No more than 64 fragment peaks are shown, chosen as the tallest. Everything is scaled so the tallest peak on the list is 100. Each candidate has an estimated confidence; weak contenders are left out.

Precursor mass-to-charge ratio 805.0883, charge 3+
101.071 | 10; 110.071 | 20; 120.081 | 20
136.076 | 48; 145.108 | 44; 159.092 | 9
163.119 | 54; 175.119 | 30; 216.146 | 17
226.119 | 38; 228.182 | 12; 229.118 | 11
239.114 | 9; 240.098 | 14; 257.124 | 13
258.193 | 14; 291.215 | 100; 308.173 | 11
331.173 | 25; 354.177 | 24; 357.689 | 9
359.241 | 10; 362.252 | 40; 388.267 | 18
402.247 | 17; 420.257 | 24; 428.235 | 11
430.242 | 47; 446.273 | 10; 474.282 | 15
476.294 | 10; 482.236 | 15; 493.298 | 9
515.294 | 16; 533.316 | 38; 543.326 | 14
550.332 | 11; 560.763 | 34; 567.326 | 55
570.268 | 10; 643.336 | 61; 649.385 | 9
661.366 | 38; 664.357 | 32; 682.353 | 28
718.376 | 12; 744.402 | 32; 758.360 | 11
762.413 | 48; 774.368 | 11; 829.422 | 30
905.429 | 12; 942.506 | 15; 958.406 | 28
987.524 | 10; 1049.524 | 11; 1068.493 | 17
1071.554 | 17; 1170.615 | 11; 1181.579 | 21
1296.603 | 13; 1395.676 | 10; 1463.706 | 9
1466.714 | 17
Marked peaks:
  291.215 y1
  420.257 y2
  567.326 y3
  682.353 y4
  829.422 y5
  942.506 y6
  1071.554 y7
  1170.615 y8
  258.193 b1
  446.273 b3
  661.366 b5
  762.413 b6
  987.524 b8
  402.247 y2-H2O
  515.294 b4-H2O
  744.402 b6-H2O
  354.177 PQQ internal
  482.236 PQQQ internal
  101.071 immonium Q
  120.081 immonium F
  145.108 intact tag
Potential peptides:
#1 [iTRAQ4plex]-LSTSQTPQQQVELFDFEK[iTRAQ4plex] [confident]
Modified residues: an iTRAQ 4-plex tag on the N-terminus and an iTRAQ 4-plex tag on K18; Backbone bonds with an ion: 13 of 17; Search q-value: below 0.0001; Precursor neutral mass: 2412.243 Da; Order not fixed by the main ion series: S2-T3, S4-Q5, P7-Q8

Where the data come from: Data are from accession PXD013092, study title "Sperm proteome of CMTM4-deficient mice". The material is from Mus musculus. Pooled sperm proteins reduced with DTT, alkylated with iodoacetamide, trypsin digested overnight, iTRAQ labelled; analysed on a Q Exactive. The proteins underwent trypsin digestion. The spectra were recorded on Q Exactive.